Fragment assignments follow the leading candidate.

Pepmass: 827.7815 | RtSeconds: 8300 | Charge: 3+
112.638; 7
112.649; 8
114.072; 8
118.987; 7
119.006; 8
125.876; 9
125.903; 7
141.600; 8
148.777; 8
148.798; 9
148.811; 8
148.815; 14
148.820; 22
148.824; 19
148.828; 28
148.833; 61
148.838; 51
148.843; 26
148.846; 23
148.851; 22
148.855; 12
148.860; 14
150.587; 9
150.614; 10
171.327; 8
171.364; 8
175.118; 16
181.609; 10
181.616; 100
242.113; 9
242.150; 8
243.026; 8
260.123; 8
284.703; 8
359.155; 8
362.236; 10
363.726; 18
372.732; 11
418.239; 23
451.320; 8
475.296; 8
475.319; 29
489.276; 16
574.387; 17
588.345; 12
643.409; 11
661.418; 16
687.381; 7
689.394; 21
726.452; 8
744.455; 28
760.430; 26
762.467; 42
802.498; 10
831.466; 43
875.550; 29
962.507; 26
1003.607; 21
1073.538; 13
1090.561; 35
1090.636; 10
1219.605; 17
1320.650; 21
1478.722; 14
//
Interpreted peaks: 175.118 -> y1, 242.113 -> internal SAT-H2O, 242.150 -> internal LQ, 260.123 -> internal SAT, 359.155 -> internal TEQ, 362.236 -> b1, 418.239 -> y4, 475.319 -> b2, 489.276 -> y5, 574.387 -> b3, 588.345 -> y6, 643.409 -> b4-H2O, 661.418 -> b4, 689.394 -> y7, 744.455 -> b5-H2O, 760.430 -> y8, 762.467 -> b5, 831.466 -> y9, 875.550 -> b6, 962.507 -> y10, 1003.607 -> b7, 1073.538 -> y11-NH3, 1090.561 -> y11, 1090.636 -> b8, 1219.605 -> y12, 1320.650 -> y13, 1478.722 -> y15
Candidates, best first:
1. (+304.21)-GLVSTLQSATEQMAATVAGSVR [very strong]
Modified residues: a TMTpro tag on the N-terminus | Chemical formula: C98[13C]7H182N28[15N]2O36S | Error: -0.1 ppm | Bonds covered: 19 of 21 | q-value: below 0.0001 | Species: Homo sapiens | Precursor neutral mass: 2480.323 Da

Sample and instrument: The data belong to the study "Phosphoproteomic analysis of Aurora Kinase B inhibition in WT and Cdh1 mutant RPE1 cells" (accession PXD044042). The biological source of the sample is Homo sapiens. The study asks how inhibition of Aurora kinase B with barasertib changes protein phosphorylation in wild-type and Cdh1 mutant RPE1 cells. Conditions were multiplexed with TMT16 labelling, and phosphopeptides were enriched and analysed; both runs hold the pooled labelled mix. Conditions of this sample: strain: RPE1; material: cells; tmt mix: wild type and Cdh1 mutant, barasertib and untreated. Digestion protease: trypsin. How were the spectra acquired? On Orbitrap Eclipse, using HCD.